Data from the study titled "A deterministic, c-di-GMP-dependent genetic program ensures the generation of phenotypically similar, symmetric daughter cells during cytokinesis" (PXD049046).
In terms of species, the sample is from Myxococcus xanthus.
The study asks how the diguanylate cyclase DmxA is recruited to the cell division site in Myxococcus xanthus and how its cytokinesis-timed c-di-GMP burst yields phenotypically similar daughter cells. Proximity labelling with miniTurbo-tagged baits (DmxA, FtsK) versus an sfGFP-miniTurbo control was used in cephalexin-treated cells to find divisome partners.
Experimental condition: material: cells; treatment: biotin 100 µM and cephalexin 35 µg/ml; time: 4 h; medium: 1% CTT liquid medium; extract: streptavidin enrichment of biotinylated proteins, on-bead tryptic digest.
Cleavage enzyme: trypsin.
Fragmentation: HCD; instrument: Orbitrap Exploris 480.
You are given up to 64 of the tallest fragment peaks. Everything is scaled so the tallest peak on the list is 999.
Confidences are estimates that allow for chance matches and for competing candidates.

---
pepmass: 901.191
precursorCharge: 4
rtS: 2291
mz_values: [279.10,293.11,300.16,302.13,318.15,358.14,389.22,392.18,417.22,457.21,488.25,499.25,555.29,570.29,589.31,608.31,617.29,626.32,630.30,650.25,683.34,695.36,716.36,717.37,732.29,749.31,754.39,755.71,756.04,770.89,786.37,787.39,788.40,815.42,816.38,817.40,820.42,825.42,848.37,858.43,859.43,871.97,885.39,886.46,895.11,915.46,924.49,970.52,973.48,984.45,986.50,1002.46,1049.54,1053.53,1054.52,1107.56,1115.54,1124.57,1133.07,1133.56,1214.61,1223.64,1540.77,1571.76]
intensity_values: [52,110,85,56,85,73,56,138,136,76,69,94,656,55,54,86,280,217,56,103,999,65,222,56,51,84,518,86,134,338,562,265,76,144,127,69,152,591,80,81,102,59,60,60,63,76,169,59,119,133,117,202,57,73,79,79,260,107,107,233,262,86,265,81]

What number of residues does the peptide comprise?
The peptide is 36 residues long.

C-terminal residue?
Glycine (G)

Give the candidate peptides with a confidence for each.
LGAEQMADSVLVGDNAYEVVPGYVAEVAAGAPRPEG, 0.99

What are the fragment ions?
683.34 y7
555.29 y5
825.42 y9
754.39 y8
770.89 y16²⁺
617.29 internal PGYVAE
1540.77 y16
1214.61 b12
1115.54 b11
626.32 y6
1002.46 b10
924.49 y10
820.42 y17²⁺
392.18 internal YEV
417.22 internal VPGY
984.45 b10-H2O
293.11 internal YE
1124.57 y12
499.25 b5
608.31 y6-H2O
1223.64 y13
318.15 internal PGY
300.16 internal VAE
1571.76 b16
1053.53 y11
358.14 internal GDNA
488.25 internal PGYVA
885.39 b9-H2O
302.13 y3

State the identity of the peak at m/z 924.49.
You are looking at y10 at m/z 924.49, which corresponds to the last 10 residues (VAAGAPRPEG), charge 1+.

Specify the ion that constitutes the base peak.
The peak at m/z 683.34 is y7: the last 7 residues (GAPRPEG), charge 1+.

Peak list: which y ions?
y3, y5, y6, y7, y8, y9, y10, y11, y12, y13, y16 and y17.

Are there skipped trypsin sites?
Zero.